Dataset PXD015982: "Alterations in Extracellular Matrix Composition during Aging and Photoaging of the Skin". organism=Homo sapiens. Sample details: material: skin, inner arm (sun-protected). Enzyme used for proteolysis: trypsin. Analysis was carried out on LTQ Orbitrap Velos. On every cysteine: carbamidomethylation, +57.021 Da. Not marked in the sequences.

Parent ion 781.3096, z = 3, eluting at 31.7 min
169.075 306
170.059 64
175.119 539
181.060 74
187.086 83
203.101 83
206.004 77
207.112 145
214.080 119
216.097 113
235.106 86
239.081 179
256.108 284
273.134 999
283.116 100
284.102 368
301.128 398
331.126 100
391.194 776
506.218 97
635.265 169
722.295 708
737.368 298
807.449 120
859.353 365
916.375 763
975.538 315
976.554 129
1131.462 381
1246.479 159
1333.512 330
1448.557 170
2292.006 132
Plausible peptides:
  NWGSSFSQDSDSQGHSEDSER (firm, 98%)
Elemental formula: C93H132N30O42
Precursor error: -1.9 ppm
Explained intensity: 75%
Backbone bonds with an ion: 12 of 20
Observed mass: 2340.907 Da
Fragment matches: y1 = 175.119 | int(SF-28) = 207.112 | int(SQ) = 216.097 | int(SF) = 235.106 | a2 = 273.134 | b2-18 = 283.116 | b2-17 = 284.102 | b2 = 301.128 | int(SQD) = 331.126 | y3 = 391.194 | y4 = 506.218 | y5 = 635.265 | y6 = 722.295 | y7 = 859.353 | y8 = 916.375 | y10 = 1131.462 | y11 = 1246.479 | y12 = 1333.512 | y13 = 1448.557